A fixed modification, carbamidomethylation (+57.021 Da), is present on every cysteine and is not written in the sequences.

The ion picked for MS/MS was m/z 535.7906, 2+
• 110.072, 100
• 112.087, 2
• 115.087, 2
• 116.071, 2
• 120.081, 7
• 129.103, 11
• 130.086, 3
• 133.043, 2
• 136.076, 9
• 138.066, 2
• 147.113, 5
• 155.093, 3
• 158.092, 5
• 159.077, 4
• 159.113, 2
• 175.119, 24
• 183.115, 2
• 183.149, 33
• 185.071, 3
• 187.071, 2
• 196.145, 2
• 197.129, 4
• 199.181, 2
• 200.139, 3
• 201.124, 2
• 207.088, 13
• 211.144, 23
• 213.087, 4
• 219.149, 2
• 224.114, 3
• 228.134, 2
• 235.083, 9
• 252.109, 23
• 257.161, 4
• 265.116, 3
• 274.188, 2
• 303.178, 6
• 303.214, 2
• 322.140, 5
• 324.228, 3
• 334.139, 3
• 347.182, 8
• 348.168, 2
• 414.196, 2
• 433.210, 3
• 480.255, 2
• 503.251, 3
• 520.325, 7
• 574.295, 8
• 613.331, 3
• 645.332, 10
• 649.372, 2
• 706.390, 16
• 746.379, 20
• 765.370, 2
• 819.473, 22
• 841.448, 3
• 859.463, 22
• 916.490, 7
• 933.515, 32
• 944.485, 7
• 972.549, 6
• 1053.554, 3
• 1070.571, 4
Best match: HNLGEFVVR, 99%
Mods: none; Molecular formula: C48H75N15O13; Calculated monoisotopic mass: 1069.5669 Da; Backbone bonds with an ion: 7 of 8; Neutral mass: 1069.567 Da; Residues the ladder does not order: F6-V7
Labelled peaks:
y1: 175.119
y2: 274.188
y4: 520.325
y5: 649.372
y6: 706.390
y7: 819.473
y8: 933.515
b2: 252.109
y1-NH3: 158.092
y2-NH3: 257.161
y8-NH3: 916.490
b2-NH3: 235.083
b3-H2O: 347.182
b3-NH3: 348.168
a2: 224.114
precursor: 1070.571
int(GE-CO): 159.077
int(GE): 187.071
int(NL-CO): 200.139
int(NL): 228.134
int(GEF): 334.139
int(NLGE): 414.196
int(GEFV): 433.210
imm(H): 110.072
imm(R-NH3): 112.087
imm(F): 120.081

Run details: The study covers Spodoptera frugiperda and Trichoplusia ni. The sample: strain: Sf21; material: cells; extract: tryptic peptides, high pH reversed-phase prefractionated; method: MaxQuant Andromeda peak list, HCD FTMS. Digest: trypsin. Fragment m/z values are singly charged equivalents where a charge could be assigned, and as recorded otherwise.